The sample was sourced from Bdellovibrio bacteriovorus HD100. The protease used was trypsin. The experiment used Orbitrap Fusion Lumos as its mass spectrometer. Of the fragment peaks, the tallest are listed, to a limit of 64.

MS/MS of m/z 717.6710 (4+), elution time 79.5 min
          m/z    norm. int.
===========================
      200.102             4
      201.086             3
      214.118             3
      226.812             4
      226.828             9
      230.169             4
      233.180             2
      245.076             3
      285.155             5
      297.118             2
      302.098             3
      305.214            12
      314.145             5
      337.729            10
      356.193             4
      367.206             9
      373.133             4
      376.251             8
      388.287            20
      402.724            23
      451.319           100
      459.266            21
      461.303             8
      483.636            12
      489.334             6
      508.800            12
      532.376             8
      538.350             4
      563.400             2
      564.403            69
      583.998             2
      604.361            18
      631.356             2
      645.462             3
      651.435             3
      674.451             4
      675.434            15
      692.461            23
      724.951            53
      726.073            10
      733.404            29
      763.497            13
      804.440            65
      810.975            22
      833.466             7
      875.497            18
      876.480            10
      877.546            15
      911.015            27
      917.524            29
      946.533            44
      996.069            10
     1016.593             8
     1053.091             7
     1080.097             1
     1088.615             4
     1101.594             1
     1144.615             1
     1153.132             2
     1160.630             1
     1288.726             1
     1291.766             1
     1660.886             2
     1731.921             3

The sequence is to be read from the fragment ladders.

Precursor neutral mass is 2866.655 Da (m/z 717.6710, charge state 4+).

From a start of water plus a proton (19.018), the y ions read from the C-terminal end:
y1 451.319: +432.301 = K(+304.21)
y2 564.403: +113.084 = L/I
y3 692.461: +128.058 = Q
y4 763.497: +71.036 = A
y5 877.546: +114.049 = N
MH+ - last y ion: 1990.12 = a gap, left open

b ladder, read from the N-terminal end, beginning with a proton (1.007):
b1 376.251: +375.244 = A with the terminal +304.21
b2 489.334: +113.083 = L/I
b3 604.361: +115.027 = D
b4 733.404: +129.043 = E
b5 804.440: +71.036 = A
b6 917.524: +113.084 = L/I
b7 1016.593: +99.069 = V

Between the cleavages of b 1016.593 and y 877.546, by the precursor mass: 974.53 = a gap, left open

So far the sequence reads [TMTpro]-ALDEALV[974.53 Da]NAQLK[TMTpro], with masses in place of the unread parts. Mass does not tell L from I, so L stands for either.

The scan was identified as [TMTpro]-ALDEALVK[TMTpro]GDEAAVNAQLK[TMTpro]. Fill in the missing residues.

Gap 974.53 -> K[TMTpro]GDEAAV (974.536)
Its calculated mass is 2866.659 Da, and the precursor gives 2866.655.

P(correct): 99%
Fragment matches: y1 +K[TMTpro] 451.319; y2 +L 564.403; y3 +Q 692.461; y4 +A 763.497; y5 +N 877.546; b1 +[TMTpro]-A 376.251; b2 +L 489.334; b3 +D 604.361; b4 +E 733.404; b5 +A 804.440; b6 +L 917.524; b7 +V 1016.593; b8++ +K[TMTpro] 724.951; b10++ +GD 810.975; b11++ +E 875.497; b12++ +A 911.015; b13++ +A 946.533; b14++ +V 996.069; b15++ +N 1053.091; b16++ +A 1088.615; y3-H2O 674.451; y3-NH3 675.434; b16-NH3++ 1080.097; AQ internal 200.102; EA internal 201.086; VN internal 214.118; DE internal 245.076; AVN internal 285.155; GDE internal 302.098; NAQ internal 314.145; AAVN internal 356.193; GDEA internal 373.133; VK[TMTpro] internal 532.376; LVK[TMTpro] internal 645.462; cleaved tag 305.214